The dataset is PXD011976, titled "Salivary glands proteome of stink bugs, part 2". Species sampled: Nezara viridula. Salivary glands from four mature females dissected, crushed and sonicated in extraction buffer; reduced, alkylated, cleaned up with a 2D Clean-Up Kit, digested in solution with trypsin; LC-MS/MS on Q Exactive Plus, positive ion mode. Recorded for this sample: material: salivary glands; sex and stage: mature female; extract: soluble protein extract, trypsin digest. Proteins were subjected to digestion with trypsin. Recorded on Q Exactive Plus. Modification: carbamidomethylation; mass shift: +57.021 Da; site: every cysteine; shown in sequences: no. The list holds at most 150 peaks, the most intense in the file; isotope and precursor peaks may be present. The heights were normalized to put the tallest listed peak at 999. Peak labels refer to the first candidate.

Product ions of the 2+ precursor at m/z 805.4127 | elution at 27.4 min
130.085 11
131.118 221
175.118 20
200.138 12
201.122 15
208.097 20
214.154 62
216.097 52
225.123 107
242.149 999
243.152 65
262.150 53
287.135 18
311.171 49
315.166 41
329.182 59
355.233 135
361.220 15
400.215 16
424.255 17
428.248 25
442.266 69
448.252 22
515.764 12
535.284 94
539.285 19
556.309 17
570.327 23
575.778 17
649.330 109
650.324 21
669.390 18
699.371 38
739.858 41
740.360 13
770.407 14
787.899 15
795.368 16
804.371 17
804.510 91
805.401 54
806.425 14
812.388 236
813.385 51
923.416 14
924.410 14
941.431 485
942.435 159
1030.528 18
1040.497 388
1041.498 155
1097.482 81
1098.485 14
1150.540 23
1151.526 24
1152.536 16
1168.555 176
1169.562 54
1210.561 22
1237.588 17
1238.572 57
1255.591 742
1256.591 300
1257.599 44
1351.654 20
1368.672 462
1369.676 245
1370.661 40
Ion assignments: 175.118 -> y1 +R; 262.150 -> y2 +S; 361.220 -> y3 +V; 448.252 -> y4 +S; 535.284 -> y5 +S; 649.330 -> y6 +N; 812.388 -> y7 +Y; 941.431 -> y8 +E; 1040.497 -> y9 +V; 1168.555 -> y10 +Q; 1255.591 -> y11 +S; 1368.672 -> y12 +I; 242.149 -> b2 +LQ; 355.233 -> b3 +I; 442.266 -> b4 +S; 570.327 -> b5 +Q; 669.390 -> b6 +V; 795.368 -> y7-NH3; 923.416 -> y8-H2O; 1150.540 -> y10-H2O; 1151.526 -> y10-NH3; 575.778 -> y10-H2O++; 1237.588 -> y11-H2O; 1238.572 -> y11-NH3; 1351.654 -> y12-NH3; 739.858 -> y13-H2O++; 225.123 -> b2-NH3; 424.255 -> b4-H2O; 214.154 -> a2; 201.122 -> int. IS; 216.097 -> int. SQ; 311.171 -> int. QIS-H2O; 315.166 -> int. SQV; 329.182 -> int. QIS; 428.248 -> int. ISQV; 243.152 -> b2 iso1; 740.360 -> y13-H2O++ iso1; 813.385 -> y7 iso1; 942.435 -> y8 iso1; 1041.498 -> y9 iso1; 1152.536 -> y10-NH3 iso1; 1169.562 -> y10 iso1; 1256.591 -> y11 iso1; 1257.599 -> y11 iso2; 1369.676 -> y12 iso1
Candidates, best first:
#1 LQISQVEYNSSVSR | 99%
Modified residues: none
Calculated mass: 1608.8107 Da
Explained intensity: 88%
Backbone bonds with an ion: 12 of 13
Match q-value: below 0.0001
Protein's organism: Nezara viridula
Measured neutral mass: 1608.811 Da
Residues the ladder does not order: L1-Q2